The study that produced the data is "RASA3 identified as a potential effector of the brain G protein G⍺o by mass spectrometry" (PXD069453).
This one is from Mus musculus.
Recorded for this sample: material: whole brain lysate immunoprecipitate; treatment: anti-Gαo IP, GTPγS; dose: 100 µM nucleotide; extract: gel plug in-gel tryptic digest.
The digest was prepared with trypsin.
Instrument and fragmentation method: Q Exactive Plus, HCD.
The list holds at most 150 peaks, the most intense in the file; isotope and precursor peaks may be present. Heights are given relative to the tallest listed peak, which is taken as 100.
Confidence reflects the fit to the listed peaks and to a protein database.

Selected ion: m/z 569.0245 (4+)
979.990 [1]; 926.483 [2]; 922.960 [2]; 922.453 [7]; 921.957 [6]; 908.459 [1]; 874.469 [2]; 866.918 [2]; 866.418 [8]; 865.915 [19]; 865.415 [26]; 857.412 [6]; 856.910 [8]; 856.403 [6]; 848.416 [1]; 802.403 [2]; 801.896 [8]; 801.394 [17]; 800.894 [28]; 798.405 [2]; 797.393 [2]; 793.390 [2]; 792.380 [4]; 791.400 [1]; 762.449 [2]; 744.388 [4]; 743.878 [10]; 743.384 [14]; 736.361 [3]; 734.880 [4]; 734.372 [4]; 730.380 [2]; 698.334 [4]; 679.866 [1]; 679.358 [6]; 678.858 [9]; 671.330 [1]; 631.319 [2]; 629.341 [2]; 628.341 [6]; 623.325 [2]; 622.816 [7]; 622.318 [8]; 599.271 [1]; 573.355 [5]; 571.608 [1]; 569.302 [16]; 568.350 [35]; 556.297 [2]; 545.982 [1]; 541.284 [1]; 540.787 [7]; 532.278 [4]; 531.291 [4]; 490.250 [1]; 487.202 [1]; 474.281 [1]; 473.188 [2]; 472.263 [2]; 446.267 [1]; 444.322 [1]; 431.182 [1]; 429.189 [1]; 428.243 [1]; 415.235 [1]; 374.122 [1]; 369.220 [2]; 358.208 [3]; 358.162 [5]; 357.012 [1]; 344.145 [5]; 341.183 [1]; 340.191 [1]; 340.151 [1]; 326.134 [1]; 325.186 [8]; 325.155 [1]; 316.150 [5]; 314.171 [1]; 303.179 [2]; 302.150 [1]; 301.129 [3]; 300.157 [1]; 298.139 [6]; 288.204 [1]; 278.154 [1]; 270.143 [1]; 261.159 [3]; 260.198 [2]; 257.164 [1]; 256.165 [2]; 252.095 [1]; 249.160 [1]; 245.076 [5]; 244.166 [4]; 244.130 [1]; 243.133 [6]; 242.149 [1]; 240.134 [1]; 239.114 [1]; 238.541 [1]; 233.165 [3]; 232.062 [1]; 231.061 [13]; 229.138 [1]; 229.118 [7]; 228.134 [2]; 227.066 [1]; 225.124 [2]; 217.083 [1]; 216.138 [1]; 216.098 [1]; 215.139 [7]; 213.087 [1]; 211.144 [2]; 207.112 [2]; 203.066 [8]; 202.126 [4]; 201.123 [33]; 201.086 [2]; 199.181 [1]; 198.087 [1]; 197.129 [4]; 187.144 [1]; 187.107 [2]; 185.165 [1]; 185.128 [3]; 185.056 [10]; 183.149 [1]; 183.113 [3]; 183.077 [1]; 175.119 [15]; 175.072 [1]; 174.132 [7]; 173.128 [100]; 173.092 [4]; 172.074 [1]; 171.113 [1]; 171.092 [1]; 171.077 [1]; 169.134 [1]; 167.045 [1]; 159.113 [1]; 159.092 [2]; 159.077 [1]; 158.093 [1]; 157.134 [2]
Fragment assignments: y1+ +R at 175.119, y8++ at 540.787, y9++ +Y at 622.318, y10++ +L at 678.858, y11++ +Q(deam) at 743.384, y12++ +D at 800.894, y13++ +E at 865.415, y14++ +L at 921.957, b2+ +SI at 201.123, b3+ +D at 316.150, b4+ +D at 431.182, y1-NH3+ at 158.093, y4-NH3+ at 556.297, y7-NH3+ at 926.483, y8-NH3++ at 532.278, y11-H2O++ at 734.372, y12-NH3++ at 792.380, y13-H2O++ at 856.403, y13-NH3++ at 856.910, b2-H2O+ at 183.113, b3-H2O+ at 298.139, a2+ at 173.128, int. DD-CO at 203.066, int. LE-CO at 215.139, int. ED-CO at 217.083, int. LE-H2O at 225.124, int. ED-H2O at 227.066, int. ID at 229.118, int. DD at 231.061, int. QL at 242.149, int. LE at 243.133, int. ED at 245.076, int. YH at 301.129, int. DLE-H2O at 340.151, int. IDD at 344.145, int. DLE at 358.162, int. EDQ(deam) at 374.122, int. YHQ at 429.189, int. DDLE at 473.188, int. LEDQ(deam) at 487.202, a2+ M+1 at 174.132, b2+ M+1 at 202.126, int. DD M+1 at 232.062, y8++ M+1 at 541.284, y9++ M+1 at 622.816, y10++ M+1 at 679.358, y10++ M+2 at 679.866, y11-H2O++ M+1 at 734.880, y12++ M+1 at 801.394, y12++ M+2 at 801.896, y12++ M+3 at 802.403, y13-NH3++ M+1 at 857.412, y13++ M+1 at 865.915, y13++ M+2 at 866.418, y13++ M+3 at 866.918, y14++ M+1 at 922.453, y14++ M+2 at 922.960
Best match: SIDDLEDQ(deam)LYHQLEQNRR, very strong
Monoisotopic mass: 2272.0720 Da | Error: -1.4 ppm | Share of listed intensity explained: 67% | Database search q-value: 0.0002 | Protein: Tropomyosin 1, alpha (Tpm1, E9Q452) | Organism: Mus musculus | Observed mass: 2272.069 Da